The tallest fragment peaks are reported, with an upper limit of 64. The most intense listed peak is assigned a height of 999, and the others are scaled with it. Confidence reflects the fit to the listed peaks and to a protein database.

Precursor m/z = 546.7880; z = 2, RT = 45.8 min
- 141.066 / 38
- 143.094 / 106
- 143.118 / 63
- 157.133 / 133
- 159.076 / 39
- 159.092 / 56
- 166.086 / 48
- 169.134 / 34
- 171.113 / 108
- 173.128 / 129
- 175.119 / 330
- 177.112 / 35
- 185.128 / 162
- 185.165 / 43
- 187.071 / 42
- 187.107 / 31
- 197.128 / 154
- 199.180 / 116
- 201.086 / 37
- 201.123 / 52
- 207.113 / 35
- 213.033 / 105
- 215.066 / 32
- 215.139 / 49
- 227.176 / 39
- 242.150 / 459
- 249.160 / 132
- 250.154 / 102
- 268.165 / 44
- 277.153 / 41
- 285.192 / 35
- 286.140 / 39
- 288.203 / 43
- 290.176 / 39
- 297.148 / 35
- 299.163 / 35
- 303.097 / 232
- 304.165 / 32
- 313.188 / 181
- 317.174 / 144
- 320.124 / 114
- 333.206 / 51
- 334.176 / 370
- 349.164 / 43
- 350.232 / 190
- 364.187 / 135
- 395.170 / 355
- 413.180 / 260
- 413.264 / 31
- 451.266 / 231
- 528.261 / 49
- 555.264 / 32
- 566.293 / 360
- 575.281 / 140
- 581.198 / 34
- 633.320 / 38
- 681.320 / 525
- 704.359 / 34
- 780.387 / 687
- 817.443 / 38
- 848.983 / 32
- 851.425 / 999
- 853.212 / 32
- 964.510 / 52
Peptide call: GAIAVDDYLR - very strong
Formula: C48H77N13O16; Precursor mass error: +0.3 ppm; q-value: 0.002; Precursor neutral mass: 1091.561 Da; Order not fixed by the main ion series: G1-A2
Explained peaks: {"y7": 851.425, "y6": 780.387, "y5": 681.320, "b3": 242.150, "y4": 566.293, "y1": 175.119, "y3": 451.266, "b4": 313.188, "internal AI": 185.128, "internal AI-28": 157.133, "internal YL-28": 249.160, "internal AV": 171.113, "internal AV-28": 143.118, "y8": 964.510, "y2": 288.203, "internal YL": 277.153, "internal AVD": 286.140, "a4": 285.192}

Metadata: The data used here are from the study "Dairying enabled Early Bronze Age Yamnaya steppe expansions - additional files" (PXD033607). Sample conditions: organism: Homo sapiens; material: dental calculus. The digest was prepared with trypsin. Spectra were recorded on Q Exactive HF using HCD fragmentation.